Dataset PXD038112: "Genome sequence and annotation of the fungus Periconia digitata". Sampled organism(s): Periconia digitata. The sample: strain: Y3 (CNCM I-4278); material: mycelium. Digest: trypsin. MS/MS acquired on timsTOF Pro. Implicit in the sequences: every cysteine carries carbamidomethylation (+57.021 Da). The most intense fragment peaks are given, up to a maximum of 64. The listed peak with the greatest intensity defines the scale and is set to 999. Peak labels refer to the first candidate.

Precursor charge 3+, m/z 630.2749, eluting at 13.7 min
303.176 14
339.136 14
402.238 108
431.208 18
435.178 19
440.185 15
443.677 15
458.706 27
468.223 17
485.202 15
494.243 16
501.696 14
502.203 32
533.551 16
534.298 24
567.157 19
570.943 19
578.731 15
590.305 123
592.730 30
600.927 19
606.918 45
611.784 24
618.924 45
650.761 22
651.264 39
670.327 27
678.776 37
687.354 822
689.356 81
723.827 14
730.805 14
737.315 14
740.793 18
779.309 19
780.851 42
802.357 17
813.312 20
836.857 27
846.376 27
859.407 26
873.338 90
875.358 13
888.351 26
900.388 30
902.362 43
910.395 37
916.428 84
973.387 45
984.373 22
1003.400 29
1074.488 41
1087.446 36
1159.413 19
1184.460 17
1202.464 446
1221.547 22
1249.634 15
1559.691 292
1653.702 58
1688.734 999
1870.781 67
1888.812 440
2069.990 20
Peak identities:
ion	m/z
y_2 +QR	303.176
y_3 +V	402.238
y_5 +GM	590.305
y_6 +P	687.354
y_8 +GD	859.407
y_9 +G	916.428
y_10^2+ +A	494.243
y_11 +S	1074.488
y_12 +F	1221.547
y_16	1559.691
y_17 +E	1688.734
b_9	902.362
b_10 +A	973.387
b_12 +GG	1087.446
b_13 +D	1202.464
b_15^2+ +PG	678.776
y_6-NH3	670.327
y_18-H2O^2+	900.388
b_13-H2O	1184.460
b_13-H2O^2+	592.730
p	1888.812
Assignment: AEEGGSHFSAGGDPGMVQR
Estimated probability: 99%
Alternative assignments: none
Formula: C77H117N25O29S
Theoretical neutral mass: 1887.8170 Da
Precursor mass error: -7.5 ppm
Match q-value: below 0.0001
From protein: COP9 signalosome complex subunit 2 (PDIGIT_LOCUS9063, A0A9W4XPG6)
Species: Periconia digitata
Precursor neutral mass: 1887.803 Da